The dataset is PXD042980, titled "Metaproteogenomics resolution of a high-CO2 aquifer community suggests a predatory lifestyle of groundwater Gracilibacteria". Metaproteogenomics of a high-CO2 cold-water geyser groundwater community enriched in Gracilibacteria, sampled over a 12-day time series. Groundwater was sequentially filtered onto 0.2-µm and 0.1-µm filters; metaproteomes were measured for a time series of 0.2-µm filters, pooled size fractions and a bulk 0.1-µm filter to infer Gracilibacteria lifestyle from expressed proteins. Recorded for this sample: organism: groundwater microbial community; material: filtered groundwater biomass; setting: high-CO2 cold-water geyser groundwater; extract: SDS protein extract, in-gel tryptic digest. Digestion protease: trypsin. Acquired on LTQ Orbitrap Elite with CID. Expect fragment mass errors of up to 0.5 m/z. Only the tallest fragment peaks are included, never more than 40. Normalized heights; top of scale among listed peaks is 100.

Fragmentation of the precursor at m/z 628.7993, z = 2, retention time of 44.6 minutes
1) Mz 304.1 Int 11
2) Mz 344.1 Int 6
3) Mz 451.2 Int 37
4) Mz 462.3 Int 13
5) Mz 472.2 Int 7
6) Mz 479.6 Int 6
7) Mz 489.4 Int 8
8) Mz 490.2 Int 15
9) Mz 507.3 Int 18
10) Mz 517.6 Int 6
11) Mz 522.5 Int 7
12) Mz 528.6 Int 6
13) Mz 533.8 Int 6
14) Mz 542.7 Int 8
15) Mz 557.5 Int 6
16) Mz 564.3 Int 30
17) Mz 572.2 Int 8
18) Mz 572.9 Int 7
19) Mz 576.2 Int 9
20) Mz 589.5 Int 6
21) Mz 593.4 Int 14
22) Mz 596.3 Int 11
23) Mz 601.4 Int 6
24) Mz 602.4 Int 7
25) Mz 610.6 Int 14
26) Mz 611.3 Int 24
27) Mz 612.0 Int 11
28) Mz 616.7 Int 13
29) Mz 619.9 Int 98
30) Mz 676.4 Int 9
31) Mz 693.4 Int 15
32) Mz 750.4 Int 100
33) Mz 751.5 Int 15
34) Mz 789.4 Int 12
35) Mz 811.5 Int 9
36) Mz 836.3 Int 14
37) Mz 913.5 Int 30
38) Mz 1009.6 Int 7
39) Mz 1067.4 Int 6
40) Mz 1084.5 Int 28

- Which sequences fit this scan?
  ATGNYGEIFER 99%

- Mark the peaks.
  304.1 (y(2)); 344.1 (b(4)); 451.2 (y(3)); 490.2 (b(5)-NH3); 507.3 (b(5)); 533.8 (y(9)-H2O++); 564.3 (y(4)); 593.4 (y(10)++); 619.9 (precursor-H2O++); 676.4 (y(5)-NH3 or b(7)-NH3); 693.4 (y(5)); 750.4 (y(6)); 751.5 (y(6) 13C); 789.4 (b(8)-NH3); 913.5 (y(7)); 1009.6 (y(8)-H2O); 1067.4 (y(9)-NH3); 1084.5 (y(9))

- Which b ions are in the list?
  b4 and b5.